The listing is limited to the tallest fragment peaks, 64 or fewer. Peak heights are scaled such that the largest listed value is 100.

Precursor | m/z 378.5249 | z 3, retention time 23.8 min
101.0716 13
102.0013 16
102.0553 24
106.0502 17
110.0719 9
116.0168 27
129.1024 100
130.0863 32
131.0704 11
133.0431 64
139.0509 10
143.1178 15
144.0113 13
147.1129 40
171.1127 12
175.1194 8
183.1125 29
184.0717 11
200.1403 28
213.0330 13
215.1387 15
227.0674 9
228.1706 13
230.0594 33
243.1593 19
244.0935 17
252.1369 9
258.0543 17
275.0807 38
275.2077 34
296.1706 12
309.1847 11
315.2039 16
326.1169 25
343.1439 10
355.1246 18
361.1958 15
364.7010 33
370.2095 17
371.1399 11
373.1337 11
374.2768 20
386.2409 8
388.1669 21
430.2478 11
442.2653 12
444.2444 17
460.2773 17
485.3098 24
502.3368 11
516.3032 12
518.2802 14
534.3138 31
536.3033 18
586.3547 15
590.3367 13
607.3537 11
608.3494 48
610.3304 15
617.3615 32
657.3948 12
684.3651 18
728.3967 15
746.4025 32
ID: C[+57.0215]NLEDQVKK (almost certain, 99%)
Elemental formula: C46H80N14O17S
Mass error: -1.6 ppm
Bond coverage: 7 of 8
Source protein: Transport and Golgi organization protein 1 homolog (MIA3, Q5JRA6)
Organism: Homo sapiens
Precursor neutral mass: 1132.553 Da
Order not fixed by the main ion series: C1-N2
Ion assignments:
101.0716 13 imm Q
102.0013 16 ?
102.0553 24 imm E
106.0502 17 ?
110.0719 9 ?
116.0168 27 ?
129.1024 100 y1-H2O
130.0863 32 y1-NH3
131.0704 11 ?
133.0431 64 a1
139.0509 10 ?
143.1178 15 ?
144.0113 13 ?
147.1129 40 y1
171.1127 12 ?
175.1194 8 ?
183.1125 29 ?
184.0717 11 ?
200.1403 28 ?
213.0330 13 ?
215.1387 15 ?
227.0674 9 ?
228.1706 13 ?
230.0594 33 ?
243.1593 19 y4-NH3²⁺
244.0935 17 ?
252.1369 9 ?
258.0543 17 b2-NH3
275.0807 38 b2
275.2077 34 y2
296.1706 12 ?
309.1847 11 y5²⁺
315.2039 16 ?
326.1169 25 ?
343.1439 10 ?
355.1246 18 internal-EDQ-H2O
361.1958 15 ?
364.7010 33 y6-H2O²⁺
370.2095 17 ?
371.1399 11 b3-NH3
373.1337 11 internal-EDQ
374.2768 20 y3
386.2409 8 ?
388.1669 21 b3
430.2478 11 y7²⁺
442.2653 12 ?
444.2444 17 ?
460.2773 17 ?
485.3098 24 y4-NH3
502.3368 11 y4
516.3032 12 ?
518.2802 14 ?
534.3138 31 ?
536.3033 18 ?
586.3547 15 ?
590.3367 13 ?
607.3537 11 ?
608.3494 48 ?
610.3304 15 ?
617.3615 32 y5
657.3948 12 ?
684.3651 18 ?
728.3967 15 y6-H2O
746.4025 32 y6

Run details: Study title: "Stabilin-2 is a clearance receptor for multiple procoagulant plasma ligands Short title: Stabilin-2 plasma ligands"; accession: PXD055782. The sample was prepared from Homo sapiens. The sample: material: cultured cells incubated with human plasma; treatment: human plasma and biotin (TurboID proximity labeling); extract: streptavidin pull-down of biotinylated proteins. Digestion was done with trypsin. MS/MS on Q Exactive, fragmentation by HCD.